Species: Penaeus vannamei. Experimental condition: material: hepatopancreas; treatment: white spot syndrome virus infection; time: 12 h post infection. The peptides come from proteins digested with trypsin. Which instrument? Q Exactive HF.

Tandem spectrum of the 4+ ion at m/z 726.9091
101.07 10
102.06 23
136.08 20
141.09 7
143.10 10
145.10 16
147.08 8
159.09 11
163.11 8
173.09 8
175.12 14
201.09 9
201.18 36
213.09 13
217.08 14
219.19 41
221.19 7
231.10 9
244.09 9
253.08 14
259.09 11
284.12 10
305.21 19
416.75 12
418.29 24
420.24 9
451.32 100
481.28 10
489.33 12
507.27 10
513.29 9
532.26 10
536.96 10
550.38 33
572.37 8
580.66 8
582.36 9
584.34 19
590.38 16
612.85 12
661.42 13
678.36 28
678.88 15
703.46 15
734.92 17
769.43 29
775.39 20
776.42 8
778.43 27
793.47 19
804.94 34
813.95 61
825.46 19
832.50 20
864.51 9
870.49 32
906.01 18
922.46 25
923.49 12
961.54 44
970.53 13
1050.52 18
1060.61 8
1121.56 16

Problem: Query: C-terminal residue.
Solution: K (lysine).

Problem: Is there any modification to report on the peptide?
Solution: Yes, the peptide carries an iTRAQ 8-plex tag on the N-terminus, an iTRAQ 8-plex tag on K3 and an iTRAQ 8-plex tag on K19.

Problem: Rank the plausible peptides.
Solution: {"(itraq8)-SDK(itraq8)LDGMLSALAETADQVK(itraq8)": "99%"}

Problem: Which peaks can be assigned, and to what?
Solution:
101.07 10 Imm-Q
102.06 23 Imm-E
136.08 20 unassigned
141.09 7 unassigned
143.10 10 unassigned
145.10 16 unassigned
147.08 8 unassigned
159.09 11 unassigned
163.11 8 unassigned
173.09 8 internal TA
175.12 14 unassigned
201.09 9 internal AE
201.18 36 unassigned
213.09 13 internal ET-H2O
217.08 14 unassigned
219.19 41 unassigned
221.19 7 unassigned
231.10 9 internal ET
244.09 9 internal DQ
253.08 14 unassigned
259.09 11 unassigned
284.12 10 unassigned
305.21 19 tag ion
416.75 12 unassigned
418.29 24 unassigned
420.24 9 unassigned
451.32 100 y1
481.28 10 unassigned
489.33 12 unassigned
507.27 10 b2
513.29 9 unassigned
532.26 10 unassigned
536.96 10 unassigned
550.38 33 y2
572.37 8 unassigned
580.66 8 unassigned
582.36 9 unassigned
584.34 19 b5++
590.38 16 unassigned
612.85 12 b6++
661.42 13 y3-NH3
678.36 28 unassigned
678.88 15 unassigned
703.46 15 unassigned
734.92 17 b8++
769.43 29 b9-H2O++
775.39 20 unassigned
776.42 8 unassigned
778.43 27 b9++
793.47 19 y4
804.94 34 b10-H2O++
813.95 61 b10++
825.46 19 unassigned
832.50 20 unassigned
864.51 9 y5
870.49 32 b11++
906.01 18 b12++
922.46 25 unassigned
923.49 12 unassigned
961.54 44 unassigned
970.53 13 b13++
1050.52 18 unassigned
1060.61 8 unassigned
1121.56 16 unassigned

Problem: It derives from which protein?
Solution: Dystonin (C7M84_001424, A0A423TTR8), residues 2668 to 2686.

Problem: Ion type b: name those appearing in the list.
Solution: b2, b5, b6, b8, b9, b10, b11, b12 and b13.

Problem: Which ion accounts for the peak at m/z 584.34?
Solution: Assignment for m/z 584.34: b5++, i.e. the first 5 residues (SDKLD), charge 2+.